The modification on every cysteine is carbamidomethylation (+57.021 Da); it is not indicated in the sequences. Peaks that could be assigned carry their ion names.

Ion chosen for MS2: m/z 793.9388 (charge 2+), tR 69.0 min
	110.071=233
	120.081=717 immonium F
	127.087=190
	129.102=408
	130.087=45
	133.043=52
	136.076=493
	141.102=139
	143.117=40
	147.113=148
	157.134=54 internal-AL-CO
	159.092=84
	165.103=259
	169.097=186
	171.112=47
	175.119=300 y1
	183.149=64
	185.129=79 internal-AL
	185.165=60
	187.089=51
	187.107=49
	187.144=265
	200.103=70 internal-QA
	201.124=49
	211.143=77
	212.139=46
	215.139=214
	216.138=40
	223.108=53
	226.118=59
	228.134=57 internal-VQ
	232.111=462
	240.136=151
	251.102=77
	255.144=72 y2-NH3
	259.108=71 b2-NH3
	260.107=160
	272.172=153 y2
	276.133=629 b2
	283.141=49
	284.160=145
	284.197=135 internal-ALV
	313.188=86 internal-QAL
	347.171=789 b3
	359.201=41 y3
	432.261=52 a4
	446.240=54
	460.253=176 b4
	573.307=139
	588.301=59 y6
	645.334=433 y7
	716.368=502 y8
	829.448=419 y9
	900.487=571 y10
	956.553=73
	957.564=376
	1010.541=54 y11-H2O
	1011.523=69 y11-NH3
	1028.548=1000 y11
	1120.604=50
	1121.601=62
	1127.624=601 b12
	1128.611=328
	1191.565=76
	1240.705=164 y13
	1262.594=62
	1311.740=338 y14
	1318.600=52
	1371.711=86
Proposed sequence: FQALVQALAGGATSPR
Certainty: 0.99
Not ruled out: n/a
Modifications: none; Formula: C70H115N21O21; Monoisotopic mass: 1585.8576 Da; Precursor mass error: +3.4 ppm; Share of listed intensity explained: 57%; Cleavages seen: 13 of 15; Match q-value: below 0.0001

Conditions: Species sampled: Dreissena polymorpha. The study looks for immune proteins of the zebra mussel Dreissena polymorpha by exposing pooled hemolymph ex vivo for 4 h to the protozoan Cryptosporidium parvum or to RNA poly I:C (a virus mimic), against unexposed controls. Hemocytes and plasma were analysed separately by label-free shotgun proteomics, with five replicates per condition and compartment. The enzyme used for digestion was trypsin. MS instrument: Q Exactive HF.